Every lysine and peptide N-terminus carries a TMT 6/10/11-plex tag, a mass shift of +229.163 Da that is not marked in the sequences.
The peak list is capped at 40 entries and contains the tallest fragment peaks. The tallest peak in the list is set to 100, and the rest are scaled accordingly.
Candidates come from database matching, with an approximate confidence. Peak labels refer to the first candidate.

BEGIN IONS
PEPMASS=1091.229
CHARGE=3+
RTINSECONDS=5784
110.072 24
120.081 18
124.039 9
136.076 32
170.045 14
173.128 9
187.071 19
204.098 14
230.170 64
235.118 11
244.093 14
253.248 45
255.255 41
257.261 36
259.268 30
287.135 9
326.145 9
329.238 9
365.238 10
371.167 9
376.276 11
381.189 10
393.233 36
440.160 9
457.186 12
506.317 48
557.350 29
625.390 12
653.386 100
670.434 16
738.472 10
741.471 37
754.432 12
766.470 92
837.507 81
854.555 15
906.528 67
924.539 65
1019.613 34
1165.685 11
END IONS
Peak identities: 204.098 y2+; 393.233 b1+; 506.317 b2+; 653.386 b3+; 766.470 b4+; 837.507 b5+; 924.539 b6+; 1165.685 b8+; 187.071 y2-NH3+; 906.528 b6-H2O+; 1019.613 b7-H2O+; 365.238 a1+; 625.390 a3+; 738.472 a4+; 235.118 int(HP); 244.093 int(QD); 287.135 int(TGQ); 326.145 int(PNGG); 457.186 int(PNGGM); 110.072 imm(H); 120.081 imm(F); 136.076 imm(Y); 230.170 whole tag
Suggested sequence: YLFLASLQDSSYFTGQVLHPNGGMIVNA, highly likely
Mods: only the fixed ones | Chemical formula: C147[13C]4H228N35[15N]O43S | Theoretical neutral mass: 3270.6586 Da | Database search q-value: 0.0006 | Taxon: Pisum sativum | Observed mass: 3270.665 Da | Termini: one end was not made by the enzyme | Stretches of unproven order: L7-Q8, D9-V26, N27-A28

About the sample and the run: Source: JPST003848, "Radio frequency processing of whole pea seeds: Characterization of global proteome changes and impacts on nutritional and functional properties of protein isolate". The origin of the sample is Lathyrus oleraceus subsp. oleraceus. Recorded for this sample: material: seed protein isolate. The protease used was trypsin. Tandem mass spectra were obtained on Q Exactive.